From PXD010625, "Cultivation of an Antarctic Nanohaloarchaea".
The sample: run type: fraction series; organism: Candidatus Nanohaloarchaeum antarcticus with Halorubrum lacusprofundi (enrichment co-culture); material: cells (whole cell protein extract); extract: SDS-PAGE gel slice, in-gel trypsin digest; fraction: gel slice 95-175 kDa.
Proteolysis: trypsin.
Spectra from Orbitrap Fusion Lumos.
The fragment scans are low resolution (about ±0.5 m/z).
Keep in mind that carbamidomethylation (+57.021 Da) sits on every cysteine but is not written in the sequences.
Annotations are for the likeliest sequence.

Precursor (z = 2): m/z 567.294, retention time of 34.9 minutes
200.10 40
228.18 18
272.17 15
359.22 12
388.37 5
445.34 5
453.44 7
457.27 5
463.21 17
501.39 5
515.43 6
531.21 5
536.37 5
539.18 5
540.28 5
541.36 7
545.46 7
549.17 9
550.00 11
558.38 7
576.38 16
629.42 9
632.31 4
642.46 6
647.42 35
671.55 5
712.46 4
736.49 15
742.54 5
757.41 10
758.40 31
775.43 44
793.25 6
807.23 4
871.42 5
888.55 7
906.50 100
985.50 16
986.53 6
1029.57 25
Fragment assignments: 463.21 y4 | 576.38 y5 +L | 647.42 y6 +A | 775.43 y7 +Q | 906.50 y8 +M | 228.18 b2 +NL | 359.22 b3 +M | 629.42 y6-H2O | 757.41 y7-H2O | 758.40 y7-NH3 | 888.55 y8-H2O | 541.36 b5-NH3 | 200.10 a2
ID: NLMQALGMQK
Probability correct: 0.99
Modified residues: none | Molecular formula: C47H84N14O14S2 | Calculated monoisotopic mass: 1132.5733 Da | Intensity explained: 63% | Measured neutral mass: 1132.573 Da